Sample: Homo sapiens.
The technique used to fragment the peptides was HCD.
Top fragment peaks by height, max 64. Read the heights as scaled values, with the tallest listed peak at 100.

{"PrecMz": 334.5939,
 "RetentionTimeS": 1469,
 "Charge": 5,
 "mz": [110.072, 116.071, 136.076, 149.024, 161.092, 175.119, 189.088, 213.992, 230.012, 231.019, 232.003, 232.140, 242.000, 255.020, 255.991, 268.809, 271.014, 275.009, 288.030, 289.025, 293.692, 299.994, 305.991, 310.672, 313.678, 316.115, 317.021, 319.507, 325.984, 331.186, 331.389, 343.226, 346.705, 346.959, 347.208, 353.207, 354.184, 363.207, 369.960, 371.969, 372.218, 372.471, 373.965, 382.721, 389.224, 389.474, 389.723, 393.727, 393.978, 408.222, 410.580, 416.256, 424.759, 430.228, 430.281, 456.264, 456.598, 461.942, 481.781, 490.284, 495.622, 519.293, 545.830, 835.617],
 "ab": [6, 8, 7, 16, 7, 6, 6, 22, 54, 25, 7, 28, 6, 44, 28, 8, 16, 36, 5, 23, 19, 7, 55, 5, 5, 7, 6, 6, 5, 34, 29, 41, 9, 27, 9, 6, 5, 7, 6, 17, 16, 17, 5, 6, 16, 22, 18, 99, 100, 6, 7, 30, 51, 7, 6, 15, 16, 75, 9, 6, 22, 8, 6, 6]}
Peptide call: PSTHRKNYVRVVGR - firm, 99%
Modified residues: none; Formula: C72H121N27O19; Calculated mass: 1667.9332 Da; Precursor mass error: -0.1 ppm; Intensity explained: 30%; Protein match: Protein canopy homolog 2 (CNPY2, Q9Y2B0); Location: 98-111; Measured neutral mass: 1667.933 Da; Order not shown by the fragments: P1-S2
Matched peaks:
ion	m/z
y11+++	461.94
y7++	424.76
y6++	343.23
precursor-NH3^5	331.19
y10+++	416.26
precursor-NH3^5 13C	331.39
y2	232.14
y12+++	495.62
y5++	293.69
y8++	481.78
imm. Y	136.08
y1	175.12
imm. H	110.07
y9++	545.83
y4	430.28